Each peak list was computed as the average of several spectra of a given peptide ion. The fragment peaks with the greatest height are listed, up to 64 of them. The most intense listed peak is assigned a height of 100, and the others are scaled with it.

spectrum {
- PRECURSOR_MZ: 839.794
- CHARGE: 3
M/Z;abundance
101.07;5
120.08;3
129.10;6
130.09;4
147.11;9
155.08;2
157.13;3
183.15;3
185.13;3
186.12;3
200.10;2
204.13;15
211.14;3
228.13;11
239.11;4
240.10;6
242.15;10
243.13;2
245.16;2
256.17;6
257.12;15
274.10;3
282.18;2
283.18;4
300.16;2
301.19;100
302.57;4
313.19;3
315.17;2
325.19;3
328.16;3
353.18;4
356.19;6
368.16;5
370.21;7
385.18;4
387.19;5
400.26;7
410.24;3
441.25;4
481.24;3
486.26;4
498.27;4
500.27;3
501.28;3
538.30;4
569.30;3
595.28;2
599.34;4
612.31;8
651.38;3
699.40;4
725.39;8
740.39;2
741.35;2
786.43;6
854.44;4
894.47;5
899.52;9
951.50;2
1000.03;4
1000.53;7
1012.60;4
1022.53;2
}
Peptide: (carb)-AIQQQIENPLAQQILSGELVPGK (99%)
Modified residues: carbamylation on the N-terminus
Calculated mass: 2516.3599 Da
Bonds covered: 13 of 22
From protein: Chaperone protein ClpB (clpB, P63284)
Location: 820-842
Taxon: Escherichia coli
Residues whose order the peaks leave open: A1-I2, N8-Q13, G17-L19
Assignments: 147.11 y1 | 204.13 y2 | 301.19 y3 | 400.26 y4 | 699.40 y7 | 786.43 y8 | 899.52 y9 | 1012.60 y10 | 228.13 b2 | 356.19 b3 | 612.31 b5 | 725.39 b6 | 854.44 b7 | 129.10 y1-H2O | 130.09 y1-NH3 | 186.12 y2-H2O | 283.18 y3-H2O | 595.28 b5-NH3 | 155.08 internal PG | 157.13 internal LA-CO | 183.15 internal PL-CO | 185.13 internal LA | 200.10 internal AQ | 211.14 internal PL | 242.15 internal IQ | 243.13 internal IE | 257.12 internal QQ | 274.10 internal SGE | 282.18 internal PLA | 300.16 internal GEL | 313.19 internal LAQ | 325.19 internal NPL | 328.16 internal AQQ | 370.21 internal IQQ | 385.18 internal QQQ | 387.19 internal LSGE | 410.24 internal PLAQ | 441.25 internal LAQQ | 498.27 internal IQQQ | 538.30 internal PLAQQ | 651.38 internal PLAQQI | 101.07 imm(Q)

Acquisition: Taxon: Escherichia coli. Fragmented using HCD.